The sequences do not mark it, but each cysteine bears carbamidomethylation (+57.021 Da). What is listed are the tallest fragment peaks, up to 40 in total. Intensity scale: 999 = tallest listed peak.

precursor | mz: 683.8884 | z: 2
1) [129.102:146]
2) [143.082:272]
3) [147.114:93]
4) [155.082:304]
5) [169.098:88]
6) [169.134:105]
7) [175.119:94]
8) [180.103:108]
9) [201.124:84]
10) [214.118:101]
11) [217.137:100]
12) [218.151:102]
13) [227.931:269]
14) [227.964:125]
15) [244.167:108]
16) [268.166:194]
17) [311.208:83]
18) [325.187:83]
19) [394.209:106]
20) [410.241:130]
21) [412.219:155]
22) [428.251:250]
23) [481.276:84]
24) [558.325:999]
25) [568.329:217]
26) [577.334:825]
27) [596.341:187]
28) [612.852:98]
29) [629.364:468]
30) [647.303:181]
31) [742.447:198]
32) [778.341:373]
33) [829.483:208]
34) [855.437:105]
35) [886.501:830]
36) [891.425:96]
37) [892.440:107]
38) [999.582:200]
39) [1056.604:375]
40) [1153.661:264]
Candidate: AAAPGLGSLAPGSVAK
How sure: confident, 99%
Runners-up: none
Modifications: none; Precursor mass error: +0.5 ppm; Explained intensity: 72%; Bonds covered: 11 of 15; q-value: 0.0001; Protein match: APC membrane recruitment protein 2 (Amer2, A0AAX6PMA0); Position in protein: 143-158; Measured neutral mass: 1365.762 Da
Fragment ions: 147.114 [y1+]; 218.151 [y2+]; 558.325 [y6+]; 629.364 [y7+]; 742.447 [y8+]; 829.483 [y9+]; 886.501 [y10+]; 999.582 [y11+]; 1056.604 [y12+]; 1153.661 [y13+]; 577.334 [y13++]; 612.852 [y14++]; 143.082 [b2+]; 214.118 [b3+]; 481.276 [b6+]; 129.102 [y1-H2O+]; 201.124 [y2-NH3+]; 568.329 [y13-H2O++]; 155.082 [int(PG)]; 169.098 [int(AP)]; 268.166 [int(PGL)]; 325.187 [int(PGLG)]; 412.219 [int(PGLGS)]

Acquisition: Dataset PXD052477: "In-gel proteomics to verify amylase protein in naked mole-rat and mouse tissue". The study's record names Mus musculus and Heterocephalus glaber. Sample details: extract: in-gel tryptic digest. For digestion, trypsin was used. These are HCD spectra acquired on Orbitrap Exploris 480.